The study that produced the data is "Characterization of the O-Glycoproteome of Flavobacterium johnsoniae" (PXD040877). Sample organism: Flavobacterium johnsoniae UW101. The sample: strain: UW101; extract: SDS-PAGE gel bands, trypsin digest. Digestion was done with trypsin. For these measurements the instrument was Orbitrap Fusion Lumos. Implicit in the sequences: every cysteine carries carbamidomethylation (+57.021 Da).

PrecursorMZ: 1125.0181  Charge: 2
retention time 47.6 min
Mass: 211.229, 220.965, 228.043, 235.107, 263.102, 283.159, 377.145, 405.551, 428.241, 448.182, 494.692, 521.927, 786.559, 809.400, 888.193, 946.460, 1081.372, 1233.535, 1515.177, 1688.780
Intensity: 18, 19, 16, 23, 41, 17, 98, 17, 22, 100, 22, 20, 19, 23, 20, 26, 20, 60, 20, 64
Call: DFNAIGGDLIGDDHFGLESEK
Posterior probability: 90%
Modified residues: none | Molecular formula: C98H145N25O36 | Monoisotopic mass: 2248.0284 Da | Error: -3.0 ppm | Backbone bonds with an ion: 7 of 20 | Precursor neutral mass: 2248.022 Da | Order taken from the database: D1-F2, G6-I10, G11-D13, F15-K21
Interpreted peaks: 235.107 -> a2 | 263.102 -> b2 | 377.145 -> b3 | 448.182 -> b4 | 809.400 -> y7 | 946.460 -> y8 | 1233.535 -> y11 | 1688.780 -> y16